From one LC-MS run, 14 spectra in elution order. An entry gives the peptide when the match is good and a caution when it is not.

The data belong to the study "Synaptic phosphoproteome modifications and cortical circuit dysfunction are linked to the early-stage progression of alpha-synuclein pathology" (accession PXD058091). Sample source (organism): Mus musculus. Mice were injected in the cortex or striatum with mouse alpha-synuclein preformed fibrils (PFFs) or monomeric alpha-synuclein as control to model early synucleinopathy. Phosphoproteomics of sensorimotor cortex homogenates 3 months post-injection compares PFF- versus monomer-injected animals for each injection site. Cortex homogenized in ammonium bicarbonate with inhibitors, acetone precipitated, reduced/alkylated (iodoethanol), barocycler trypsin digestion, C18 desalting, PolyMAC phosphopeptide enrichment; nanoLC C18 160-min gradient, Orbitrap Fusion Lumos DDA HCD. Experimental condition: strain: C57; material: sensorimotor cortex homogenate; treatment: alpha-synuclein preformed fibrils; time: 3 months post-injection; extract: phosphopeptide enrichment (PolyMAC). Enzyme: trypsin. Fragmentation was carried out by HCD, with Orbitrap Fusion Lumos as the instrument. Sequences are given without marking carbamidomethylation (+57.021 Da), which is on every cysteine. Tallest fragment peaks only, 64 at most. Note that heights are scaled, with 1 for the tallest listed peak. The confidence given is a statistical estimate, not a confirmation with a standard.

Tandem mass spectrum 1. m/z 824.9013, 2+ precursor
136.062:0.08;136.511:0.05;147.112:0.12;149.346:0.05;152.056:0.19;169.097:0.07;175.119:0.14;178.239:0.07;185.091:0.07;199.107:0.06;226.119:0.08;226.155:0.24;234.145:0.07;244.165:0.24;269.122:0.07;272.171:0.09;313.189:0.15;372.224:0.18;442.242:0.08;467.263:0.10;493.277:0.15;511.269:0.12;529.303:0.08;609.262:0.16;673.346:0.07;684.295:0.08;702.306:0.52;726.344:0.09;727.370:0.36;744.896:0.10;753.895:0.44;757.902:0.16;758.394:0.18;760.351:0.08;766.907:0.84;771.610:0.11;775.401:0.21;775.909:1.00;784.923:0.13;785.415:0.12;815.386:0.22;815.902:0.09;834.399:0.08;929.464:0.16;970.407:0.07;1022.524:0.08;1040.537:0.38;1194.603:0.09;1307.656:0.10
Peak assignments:
147.112 → y1 +K
244.165 → y2 +P
609.262 → y5 +PTS(+79.97)
702.306 → b6
815.386 → b7 +L
1040.537 → b9 +PK
226.155 → y2-H2O
313.189 → y3-H3PO4
269.122 → b2-NH3
684.295 → b6-H2O
1022.524 → b9-H2O
1307.656 → b12-H3PO4
775.909 → precursor-H3PO4++
815.902 → precursor-H2O++
Interpretation: ERTEADLPKPTS(+79.97)PK
Estimated confidence: 85%
Alternative assignments: ERTEADLPKPT(+79.97)SPK, probability 5%
Too few site-determining ions to place the modification firmly.
Formula: C67H114N19O27P; Share of listed intensity explained: 41%

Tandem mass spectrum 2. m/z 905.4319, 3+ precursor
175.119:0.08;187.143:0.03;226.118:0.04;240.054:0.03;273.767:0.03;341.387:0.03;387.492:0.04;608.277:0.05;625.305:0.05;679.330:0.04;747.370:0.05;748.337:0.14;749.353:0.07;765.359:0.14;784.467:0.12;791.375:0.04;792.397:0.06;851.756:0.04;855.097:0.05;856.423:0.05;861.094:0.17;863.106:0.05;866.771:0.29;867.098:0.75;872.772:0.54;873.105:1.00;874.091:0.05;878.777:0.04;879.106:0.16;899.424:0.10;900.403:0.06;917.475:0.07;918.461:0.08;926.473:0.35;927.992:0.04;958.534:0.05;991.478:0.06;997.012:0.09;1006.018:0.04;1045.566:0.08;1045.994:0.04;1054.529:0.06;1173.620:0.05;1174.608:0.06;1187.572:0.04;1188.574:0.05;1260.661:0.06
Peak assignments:
175.119 → y1 +R
784.467 → y8
958.534 → y10 +SS
1045.566 → y11 +S
1173.620 → y12 +Q
1260.661 → y13 +S
926.473 → y19++
226.118 → b2 +QP
625.305 → b5 +QRD
917.475 → y19-H2O++
608.277 → b5-NH3
765.359 → b7-H3PO4
872.772 → precursor-H3PO4+++
899.424 → precursor-H2O+++
873.105 → precursor-H3PO4+++ M+1
Interpretation: QPQRDAS(+79.97)PGRGSHSQSSSPGALTLGR
Estimated confidence: 90%
Formula: C106H177N40O42P; Share of listed intensity explained: 50%; Species: Mus musculus

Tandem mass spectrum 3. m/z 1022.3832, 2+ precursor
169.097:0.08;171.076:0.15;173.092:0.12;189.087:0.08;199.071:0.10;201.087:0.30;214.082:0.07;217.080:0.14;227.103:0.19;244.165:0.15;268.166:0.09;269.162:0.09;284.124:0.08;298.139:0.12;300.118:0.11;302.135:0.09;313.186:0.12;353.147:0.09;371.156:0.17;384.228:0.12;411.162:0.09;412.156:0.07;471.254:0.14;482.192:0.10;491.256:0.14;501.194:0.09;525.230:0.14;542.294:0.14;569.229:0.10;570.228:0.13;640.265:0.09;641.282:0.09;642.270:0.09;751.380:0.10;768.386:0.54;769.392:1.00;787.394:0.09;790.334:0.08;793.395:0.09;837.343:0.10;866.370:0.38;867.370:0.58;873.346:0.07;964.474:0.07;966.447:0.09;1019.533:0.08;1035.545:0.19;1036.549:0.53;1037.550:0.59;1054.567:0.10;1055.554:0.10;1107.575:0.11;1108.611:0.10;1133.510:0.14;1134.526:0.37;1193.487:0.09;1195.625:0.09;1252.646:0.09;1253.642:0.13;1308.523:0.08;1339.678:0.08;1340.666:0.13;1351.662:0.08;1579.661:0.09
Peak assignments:
491.256 → y5
837.343 → y8 +CAD
1193.487 → y11-H3PO4
1308.523 → y12-H3PO4
1579.661 → y15-H3PO4
790.334 → y15-H3PO4++
269.162 → b3-H3PO4
Interpretation: AKS(+79.97)PSSDS(+79.97)WTCADASTGR
Estimated confidence: 35%
Alternative assignments: AKS(+79.97)PSSDSWT(+79.97)CADASTGR, probability 30%; AKSPSS(+79.97)DSWT(+79.97)CADASTGR, probability 10%; AKSPSS(+79.97)DS(+79.97)WTCADASTGR, probability 5%; none of these, probability 20%
Too few site-determining ions to place the modification firmly.

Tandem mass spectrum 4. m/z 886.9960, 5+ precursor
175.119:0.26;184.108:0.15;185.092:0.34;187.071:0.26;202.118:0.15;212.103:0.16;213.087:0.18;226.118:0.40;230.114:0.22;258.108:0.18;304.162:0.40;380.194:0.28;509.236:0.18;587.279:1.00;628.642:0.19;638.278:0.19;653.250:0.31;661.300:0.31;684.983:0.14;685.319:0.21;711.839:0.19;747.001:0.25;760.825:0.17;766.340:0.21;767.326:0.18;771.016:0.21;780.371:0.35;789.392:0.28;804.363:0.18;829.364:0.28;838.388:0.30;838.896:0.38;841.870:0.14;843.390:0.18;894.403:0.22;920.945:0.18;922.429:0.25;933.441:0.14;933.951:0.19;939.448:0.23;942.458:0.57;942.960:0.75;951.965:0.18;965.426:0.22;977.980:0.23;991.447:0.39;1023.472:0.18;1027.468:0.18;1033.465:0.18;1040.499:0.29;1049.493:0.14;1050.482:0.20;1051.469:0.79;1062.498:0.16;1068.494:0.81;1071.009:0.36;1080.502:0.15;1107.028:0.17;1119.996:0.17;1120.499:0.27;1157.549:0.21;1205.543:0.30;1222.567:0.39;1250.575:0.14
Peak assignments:
175.119 → y1 +R
304.162 → y2 +E
587.279 → y5 +PGE
760.825 → y13++
829.364 → y14++ +H
991.447 → y17++ +PQV
661.300 → y17+++
684.983 → y18+++ +A
1119.996 → y20++ +GE
747.001 → y20+++
804.363 → y22+++ +TA
230.114 → b2 +QT
939.448 → b8
1068.494 → b9 +E
1222.567 → b11 +PG
711.839 → y13-H3PO4++
780.371 → y14-H3PO4++
942.458 → y17-H3PO4++
977.980 → y18-H3PO4++
1071.009 → y20-H3PO4++
212.103 → b2-H2O
213.087 → b2-NH3
922.429 → b8-NH3
1050.482 → b9-H2O
1051.469 → b9-NH3
1205.543 → b11-NH3
202.118 → a2
1040.499 → a9
187.071 → EG internal
226.118 → PQ internal
258.108 → QE internal
380.194 → PGPQ internal
509.236 → PGPQE internal
638.278 → PGPQEE internal
685.319 → y18+++ M+1
942.960 → y17-H3PO4++ M+1
1120.499 → y20++ M+1
Interpretation: QTPERPTEEPGPQEEEGETAGEAPQVHHAATERTS(+79.97)PGEER
Estimated confidence: 75%
Alternative assignments: QTPERPTEEPGPQEEEGETAGEAPQVHHAATERT(+79.97)SPGEER, probability 10%; QTPERPTEEPGPQEEEGETAGEAPQVHHAAT(+79.97)ERTSPGEER, probability 5%
Too few site-determining ions to place the modification firmly.
Species: Mus musculus

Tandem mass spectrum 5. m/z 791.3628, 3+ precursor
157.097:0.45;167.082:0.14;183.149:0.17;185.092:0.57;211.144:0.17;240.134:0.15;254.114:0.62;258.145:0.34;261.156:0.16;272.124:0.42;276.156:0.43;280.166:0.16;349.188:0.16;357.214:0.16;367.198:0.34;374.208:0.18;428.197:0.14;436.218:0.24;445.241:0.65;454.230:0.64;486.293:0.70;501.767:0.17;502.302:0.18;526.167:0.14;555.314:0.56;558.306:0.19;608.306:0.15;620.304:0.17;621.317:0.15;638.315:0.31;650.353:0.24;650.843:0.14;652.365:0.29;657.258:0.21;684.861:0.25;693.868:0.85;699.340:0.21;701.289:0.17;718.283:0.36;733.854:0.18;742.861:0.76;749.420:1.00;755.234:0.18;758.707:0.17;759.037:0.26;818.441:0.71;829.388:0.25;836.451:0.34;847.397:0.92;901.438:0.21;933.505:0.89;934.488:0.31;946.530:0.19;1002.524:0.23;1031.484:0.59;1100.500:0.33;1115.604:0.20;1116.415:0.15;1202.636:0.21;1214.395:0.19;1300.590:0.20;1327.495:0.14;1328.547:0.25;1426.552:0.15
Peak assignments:
261.156 → y2 +NK
445.241 → y4 +PS
608.306 → y5 +Y
818.441 → y7 +PL
946.530 → y8 +K
526.167 → b4
755.234 → b7 +GGD
1214.395 → b12
1327.495 → b13 +L
1426.552 → b14 +V
657.258 → b7-H3PO4
1116.415 → b12-H3PO4
758.707 → precursor-H3PO4+++
759.037 → precursor-H3PO4+++ M+1
Interpretation: RS(+79.97)SDGGDGEGSELVKPLYPSNK
Estimated confidence: 55%
Alternative assignments: RSS(+79.97)DGGDGEGSELVKPLYPSNK, probability 35%
Too few site-determining ions to place the modification firmly.
Species: Mus musculus

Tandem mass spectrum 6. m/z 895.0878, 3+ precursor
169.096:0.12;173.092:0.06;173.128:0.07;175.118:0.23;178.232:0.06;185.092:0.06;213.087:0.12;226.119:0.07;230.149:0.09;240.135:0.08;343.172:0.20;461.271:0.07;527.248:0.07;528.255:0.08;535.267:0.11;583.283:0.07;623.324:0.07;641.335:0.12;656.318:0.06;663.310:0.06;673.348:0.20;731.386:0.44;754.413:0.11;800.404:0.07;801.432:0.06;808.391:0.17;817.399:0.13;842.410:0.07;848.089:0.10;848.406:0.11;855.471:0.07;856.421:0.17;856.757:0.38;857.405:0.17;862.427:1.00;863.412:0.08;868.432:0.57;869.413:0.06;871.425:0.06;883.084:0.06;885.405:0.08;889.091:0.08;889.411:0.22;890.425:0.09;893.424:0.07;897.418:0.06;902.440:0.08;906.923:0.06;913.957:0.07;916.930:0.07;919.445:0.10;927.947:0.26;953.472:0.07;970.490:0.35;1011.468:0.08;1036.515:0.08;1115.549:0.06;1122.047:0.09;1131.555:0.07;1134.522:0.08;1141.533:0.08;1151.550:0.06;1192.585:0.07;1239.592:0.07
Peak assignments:
175.118 → y1 +R
535.267 → y4 +CSL
731.386 → y6 +PV
1151.550 → y9 +PRS(+79.97)
663.310 → y11++ +SS
343.172 → b3 +RAD
528.255 → b5 +AN
641.335 → b6 +L
754.413 → b7 +L
855.471 → b8 +T
970.490 → b9 +D
893.424 → b17++
800.404 → y7-H3PO4
1134.522 → y9-NH3
808.391 → y15-H3PO4++
1122.047 → y21-H3PO4++
623.324 → b6-H2O
953.472 → b9-NH3
927.947 → b18-H3PO4++
862.427 → precursor-H3PO4+++
889.091 → precursor-H2O+++
889.411 → precursor-NH3+++
185.092 → SP internal
Interpretation: RADANLLTDTGTESSPRS(+79.97)PVCSLR
Estimated confidence: 90%
Formula: C105H180N35O43PS; Share of listed intensity explained: 49%; Species: Mus musculus

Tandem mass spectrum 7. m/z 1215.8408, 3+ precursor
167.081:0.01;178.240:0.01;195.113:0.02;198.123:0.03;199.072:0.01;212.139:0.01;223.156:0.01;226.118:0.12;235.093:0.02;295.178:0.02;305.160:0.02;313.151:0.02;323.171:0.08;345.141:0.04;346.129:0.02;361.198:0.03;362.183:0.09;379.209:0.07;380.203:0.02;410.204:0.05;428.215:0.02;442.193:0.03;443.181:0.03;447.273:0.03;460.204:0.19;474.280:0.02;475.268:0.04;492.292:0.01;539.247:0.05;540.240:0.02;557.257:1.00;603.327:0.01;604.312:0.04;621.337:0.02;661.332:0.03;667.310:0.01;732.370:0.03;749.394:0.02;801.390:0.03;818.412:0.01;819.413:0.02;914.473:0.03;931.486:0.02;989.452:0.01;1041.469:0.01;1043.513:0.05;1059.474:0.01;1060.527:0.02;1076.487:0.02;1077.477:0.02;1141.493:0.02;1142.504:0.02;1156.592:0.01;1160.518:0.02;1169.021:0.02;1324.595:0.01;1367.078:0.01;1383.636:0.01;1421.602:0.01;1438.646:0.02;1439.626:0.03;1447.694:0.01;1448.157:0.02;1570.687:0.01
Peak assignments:
235.093 → y2 +SE
460.204 → y4 +PQ
557.257 → y5 +P
379.209 → b3 +QLH
492.292 → b4 +I
621.337 → b5 +E
749.394 → b7 +GA
345.141 → y3-H2O
346.129 → y3-NH3
442.193 → y4-H2O
443.181 → y4-NH3
539.247 → y5-H2O
667.310 → y6-H2O
361.198 → b3-H2O
362.183 → b3-NH3
474.280 → b4-H2O
475.268 → b4-NH3
603.327 → b5-H2O
604.312 → b5-NH3
661.332 → b6-NH3
732.370 → b7-NH3
818.412 → b8-H3PO4
1141.493 → b10-NH3
1570.687 → b14-H3PO4
195.113 → PP internal
198.123 → QP-CO internal
226.118 → QP internal
313.151 → PQS internal
323.171 → QPP internal
410.204 → PPQS internal
1142.504 → b10-NH3 M+1
Interpretation: QLHIEGAS(+79.97)LELS(+79.97)DDDTESKTSDVNDTQPPQSE
Estimated confidence: 35%
Alternative assignments: QLHIEGAS(+79.97)LELSDDDTESKTS(+79.97)DVNDTQPPQSE, probability 15%; QLHIEGAS(+79.97)LELSDDDTES(+79.97)KTSDVNDTQPPQSE, probability 15%; QLHIEGAS(+79.97)LELSDDDTESKT(+79.97)SDVNDTQPPQSE, probability 10%; none of these, probability 25%
Too few site-determining ions to place the modification firmly.

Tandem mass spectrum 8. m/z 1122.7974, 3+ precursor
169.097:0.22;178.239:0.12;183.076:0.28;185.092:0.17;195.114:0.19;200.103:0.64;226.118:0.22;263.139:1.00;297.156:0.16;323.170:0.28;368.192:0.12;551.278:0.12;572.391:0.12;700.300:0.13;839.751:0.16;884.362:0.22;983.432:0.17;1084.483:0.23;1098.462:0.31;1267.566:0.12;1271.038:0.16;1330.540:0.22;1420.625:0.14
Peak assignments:
263.139 → y2 +PF
884.362 → y7
983.432 → y8 +V
1084.483 → y9 +T
200.103 → b2 +AQ
297.156 → b3 +P
368.192 → b4 +A
183.076 → b2-NH3
169.097 → PA internal
185.092 → PS internal
195.114 → PP internal
226.118 → QP internal
551.278 → PPELN internal
Interpretation: AQPAPPELNSESEDYS(+79.97)PSSSETVRS(+79.97)PNSPF
Estimated confidence: 15%
Alternative assignments: AQPAPPELNSESEDYS(+79.97)PSSSETVRSPNS(+79.97)PF, probability 10%; none of these, probability 75%
Too few site-determining ions to place the modification firmly.

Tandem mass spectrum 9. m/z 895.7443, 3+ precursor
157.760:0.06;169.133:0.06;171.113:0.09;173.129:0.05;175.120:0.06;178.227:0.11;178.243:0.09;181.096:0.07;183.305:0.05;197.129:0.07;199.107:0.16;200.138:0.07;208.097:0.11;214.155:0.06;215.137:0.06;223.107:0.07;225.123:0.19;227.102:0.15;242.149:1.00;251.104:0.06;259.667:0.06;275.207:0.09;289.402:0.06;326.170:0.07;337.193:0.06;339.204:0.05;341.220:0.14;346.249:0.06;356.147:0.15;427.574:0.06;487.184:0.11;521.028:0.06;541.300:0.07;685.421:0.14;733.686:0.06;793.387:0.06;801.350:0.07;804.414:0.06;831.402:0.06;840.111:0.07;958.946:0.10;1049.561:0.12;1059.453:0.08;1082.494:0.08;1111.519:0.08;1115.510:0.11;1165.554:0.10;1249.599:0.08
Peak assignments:
275.207 → y2 +KK
346.249 → y3 +A
685.421 → y6 +PEL
1165.554 → y10
242.149 → b2 +LQ
341.220 → b3 +V
225.123 → b2-NH3
214.155 → a2
356.147 → PEE internal
487.184 → PEEM internal
Interpretation: LQVPTPEEMSNLT(+79.97)PESS(+79.97)PELAKK
Estimated confidence: 45%
Alternative assignments: LQVPT(+79.97)PEEMSNLTPESS(+79.97)PELAKK, probability 15%; LQVPTPEEMSNLT(+79.97)PES(+79.97)SPELAKK, probability 10%; LQVPTPEEMS(+79.97)NLTPESS(+79.97)PELAKK, probability 10%; none of these, probability 20%
Too few site-determining ions to place the modification firmly.

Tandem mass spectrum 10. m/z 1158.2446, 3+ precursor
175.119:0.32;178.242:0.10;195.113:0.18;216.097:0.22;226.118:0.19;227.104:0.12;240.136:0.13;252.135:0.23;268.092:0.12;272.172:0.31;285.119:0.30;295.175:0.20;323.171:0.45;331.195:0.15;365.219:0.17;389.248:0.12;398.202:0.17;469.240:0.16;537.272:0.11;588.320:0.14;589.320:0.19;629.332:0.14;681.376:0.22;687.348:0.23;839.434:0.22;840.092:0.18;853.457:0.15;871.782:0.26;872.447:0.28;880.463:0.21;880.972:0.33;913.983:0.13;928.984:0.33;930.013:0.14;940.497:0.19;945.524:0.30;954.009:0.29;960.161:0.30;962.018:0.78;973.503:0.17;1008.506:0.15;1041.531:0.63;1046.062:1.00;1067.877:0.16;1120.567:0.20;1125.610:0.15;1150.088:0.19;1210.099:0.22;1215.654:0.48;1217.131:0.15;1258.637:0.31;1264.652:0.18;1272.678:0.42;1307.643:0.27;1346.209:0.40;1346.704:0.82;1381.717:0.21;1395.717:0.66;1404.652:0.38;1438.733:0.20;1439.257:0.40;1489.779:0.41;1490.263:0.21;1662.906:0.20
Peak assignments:
175.119 → y1 +R
389.248 → y3 +TI
589.320 → y5 +AE
945.524 → y8 +EVK
962.018 → y17++
1046.062 → y19++ +PA
1215.654 → y22++ +LPE
1272.678 → y23++ +N
1346.209 → y24++ +F
1381.717 → y25++ +A
1438.733 → y26++ +N
216.097 → b2 +SQ
1258.637 → y11-NH3
629.332 → y11-H2O++
1150.088 → y21-H2O++
285.119 → b3-H3PO4
398.202 → b4-H3PO4
1346.704 → y24++ M+1
Interpretation: SQS(+79.97)LTNAFNLPEPAPPRPSLSQDEVKAETIR
Estimated confidence: 75%
Alternative assignments: SQSLT(+79.97)NAFNLPEPAPPRPSLSQDEVKAETIR, probability 10%; S(+79.97)QSLTNAFNLPEPAPPRPSLSQDEVKAETIR, probability 5%
Too few site-determining ions to place the modification firmly.
Species: Mus musculus

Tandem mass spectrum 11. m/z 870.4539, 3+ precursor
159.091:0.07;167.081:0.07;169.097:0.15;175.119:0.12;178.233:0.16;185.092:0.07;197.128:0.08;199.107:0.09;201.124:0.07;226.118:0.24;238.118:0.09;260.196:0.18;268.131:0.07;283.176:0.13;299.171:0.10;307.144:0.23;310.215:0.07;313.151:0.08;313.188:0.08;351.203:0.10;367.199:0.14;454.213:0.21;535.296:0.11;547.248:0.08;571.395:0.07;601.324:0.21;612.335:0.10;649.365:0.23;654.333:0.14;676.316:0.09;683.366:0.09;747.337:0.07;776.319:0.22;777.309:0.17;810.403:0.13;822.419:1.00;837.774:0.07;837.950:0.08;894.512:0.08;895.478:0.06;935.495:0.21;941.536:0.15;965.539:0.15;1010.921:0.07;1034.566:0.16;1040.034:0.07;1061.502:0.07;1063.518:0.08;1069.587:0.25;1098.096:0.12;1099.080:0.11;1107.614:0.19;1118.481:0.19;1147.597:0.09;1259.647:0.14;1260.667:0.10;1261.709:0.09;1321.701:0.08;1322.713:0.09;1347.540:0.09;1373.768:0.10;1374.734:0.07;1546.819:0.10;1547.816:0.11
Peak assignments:
307.144 → y2 +CK
454.213 → y3 +F
654.333 → y5 +SL
822.419 → y7 +PA
935.495 → y8 +I
1034.566 → y9 +V
1321.701 → y12 +SSL
1546.819 → y14 +PQ
837.950 → y15++ +K
1063.518 → b10
1098.096 → y21-H3PO4++
299.171 → b3-H2O
199.107 → b4-NH3++
683.366 → b7-H3PO4
965.539 → b10-H3PO4
1069.587 → b21-H2O++
283.176 → PGK internal
313.151 → PQS internal
313.188 → KPS internal
612.335 → PQSSLV internal
1322.713 → y12 M+1
1547.816 → y14 M+1
Interpretation: STKPSLS(+79.97)PGKPQSSLVIPASLFCK
Estimated confidence: 55%
Alternative assignments: STKPS(+79.97)LSPGKPQSSLVIPASLFCK, probability 20%; S(+79.97)TKPSLSPGKPQSSLVIPASLFCK, probability 10%; none of these, probability 15%
Too few site-determining ions to place the modification firmly.
Species: Mus musculus

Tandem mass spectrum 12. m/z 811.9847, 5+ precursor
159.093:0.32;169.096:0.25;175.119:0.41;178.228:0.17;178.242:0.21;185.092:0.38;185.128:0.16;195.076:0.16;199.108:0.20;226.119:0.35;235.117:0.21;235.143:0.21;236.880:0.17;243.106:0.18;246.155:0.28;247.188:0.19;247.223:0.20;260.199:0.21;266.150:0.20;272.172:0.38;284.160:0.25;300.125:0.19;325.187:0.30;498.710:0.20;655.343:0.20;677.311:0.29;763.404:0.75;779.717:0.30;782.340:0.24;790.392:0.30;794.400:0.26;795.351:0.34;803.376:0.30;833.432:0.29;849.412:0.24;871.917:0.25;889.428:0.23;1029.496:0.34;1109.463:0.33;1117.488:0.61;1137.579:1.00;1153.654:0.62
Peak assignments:
175.119 → y1 +R
246.155 → y2 +A
677.311 → y6
790.392 → y7 +I
1137.579 → y10 +PHI
833.432 → y16++
199.108 → a2
Interpretation: EPSGNHT(+79.97)PPQLSPSLSQSTYTTGGSLDVPHIIMQGDAR
Estimated confidence: 20%
Alternative assignments: EPSGNHTPPQLS(+79.97)PSLSQSTYTTGGSLDVPHIIMQGDAR, probability 15%; EPSGNHTPPQLSPSLSQSTY(+79.97)TTGGSLDVPHIIMQGDAR, probability 10%; EPS(+79.97)GNHTPPQLSPSLSQSTYTTGGSLDVPHIIMQGDAR, probability 5%; none of these, probability 50%
Too few site-determining ions to place the modification firmly.

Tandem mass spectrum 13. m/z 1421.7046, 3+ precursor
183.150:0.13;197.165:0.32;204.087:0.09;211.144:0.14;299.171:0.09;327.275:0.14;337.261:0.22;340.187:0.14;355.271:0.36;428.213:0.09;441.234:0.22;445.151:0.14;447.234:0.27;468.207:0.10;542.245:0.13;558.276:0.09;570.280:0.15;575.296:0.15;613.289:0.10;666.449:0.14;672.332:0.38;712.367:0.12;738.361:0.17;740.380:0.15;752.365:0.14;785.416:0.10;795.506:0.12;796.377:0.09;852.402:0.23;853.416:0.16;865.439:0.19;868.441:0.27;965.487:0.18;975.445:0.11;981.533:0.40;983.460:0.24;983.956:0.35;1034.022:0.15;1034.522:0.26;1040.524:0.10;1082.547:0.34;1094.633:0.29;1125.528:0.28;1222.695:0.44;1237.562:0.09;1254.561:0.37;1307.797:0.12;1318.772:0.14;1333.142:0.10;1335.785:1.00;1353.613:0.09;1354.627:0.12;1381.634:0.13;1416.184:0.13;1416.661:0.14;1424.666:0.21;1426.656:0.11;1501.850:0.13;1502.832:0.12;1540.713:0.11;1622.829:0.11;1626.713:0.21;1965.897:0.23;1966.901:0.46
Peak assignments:
447.234 → y3 +HYK
575.296 → y4 +Q
738.361 → y5 +Y
852.402 → y6 +N
965.487 → y7 +L
1125.528 → y8 +C
1254.561 → y9 +E
1353.613 → y10 +V
1424.666 → y11 +A
1626.713 → y13 +SD
1965.897 → y16 +PLE
983.460 → y16++
355.271 → b3 +KII
666.449 → b6 +PTL
795.506 → b7 +E
1094.633 → b10 +EGL
1222.695 → b11 +Q
1335.785 → b12 +L
558.276 → y4-NH3
337.261 → b3-H2O
1318.772 → b12-NH3
1501.850 → b14-H3PO4
327.275 → a3
1307.797 → a12
183.150 → IP-CO internal
211.144 → IP internal
299.171 → GLQ internal
340.187 → PLE internal
428.213 → EGLQ internal
441.234 → PTLE internal
542.245 → PLESD internal
570.280 → PTLEE internal
983.956 → y16++ M+1
1354.627 → y10 M+1
1966.901 → y16 M+1
Interpretation: KIIPTLEEGLQLPS(+79.97)PTATSQLPLESDAVECLNYQHYK
Estimated confidence: 75%
Alternative assignments: KIIPTLEEGLQLPSPTATS(+79.97)QLPLESDAVECLNYQHYK, probability 10%; KIIPTLEEGLQLPSPTAT(+79.97)SQLPLESDAVECLNYQHYK, probability 5%; KIIPTLEEGLQLPSPT(+79.97)ATSQLPLESDAVECLNYQHYK, probability 5%
Too few site-determining ions to place the modification firmly.
Species: Mus musculus

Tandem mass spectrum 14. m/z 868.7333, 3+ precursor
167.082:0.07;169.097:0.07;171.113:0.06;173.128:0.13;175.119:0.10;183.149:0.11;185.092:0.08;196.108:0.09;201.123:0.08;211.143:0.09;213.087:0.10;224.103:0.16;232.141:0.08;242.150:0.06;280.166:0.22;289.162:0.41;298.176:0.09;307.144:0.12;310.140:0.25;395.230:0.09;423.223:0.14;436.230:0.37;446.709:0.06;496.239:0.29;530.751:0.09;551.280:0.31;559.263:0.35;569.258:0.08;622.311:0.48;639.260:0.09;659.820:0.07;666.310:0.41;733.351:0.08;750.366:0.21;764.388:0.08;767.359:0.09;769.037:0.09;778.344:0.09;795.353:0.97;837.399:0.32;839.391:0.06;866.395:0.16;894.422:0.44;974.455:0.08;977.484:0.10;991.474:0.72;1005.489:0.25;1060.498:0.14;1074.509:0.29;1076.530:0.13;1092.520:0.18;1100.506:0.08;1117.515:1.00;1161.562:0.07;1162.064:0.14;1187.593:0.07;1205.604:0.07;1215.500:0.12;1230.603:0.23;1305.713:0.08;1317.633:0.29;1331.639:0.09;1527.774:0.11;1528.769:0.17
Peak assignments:
175.119 → y1 +R
232.141 → y2 +G
289.162 → y3 +G
436.230 → y4 +F
622.311 → y5 +W
750.366 → y6 +Q
837.399 → y7 +S
894.422 → y8 +G
991.474 → y9 +P
496.239 → y9++
1215.500 → y11 +GS(+79.97)
185.092 → b2 +(+42.01)-AA
974.455 → y9-NH3
1060.498 → y10-H3PO4
530.751 → y10-H3PO4++
1117.515 → y11-H3PO4
559.263 → y11-H3PO4++
1230.603 → y12-H3PO4
1317.633 → y13-H3PO4
1527.774 → y15-H3PO4
764.388 → y15-H3PO4++
1161.562 → y22-H3PO4++
167.082 → b2-H2O
169.097 → AP internal
171.113 → LG internal
173.128 → LS-CO internal
183.149 → PL-CO internal
201.123 → LS internal
211.143 → PL internal
213.087 → PD internal
242.150 → LQ internal
280.166 → PLS-H2O internal
298.176 → PLS internal
310.140 → PPD internal
423.223 → PPDL internal
551.280 → PPDLQ internal
569.258 → PDLQD internal
666.310 → PPDLQD internal
1162.064 → y22-H3PO4++ M+1
1528.769 → y15-H3PO4 M+1
Interpretation: (+42.01)-AAPPDLQDEPLSLGS(+79.97)PGSQWFGGR
Estimated confidence: 99%
Formula: C112H167N30O40P; Share of listed intensity explained: 71%; Species: Mus musculus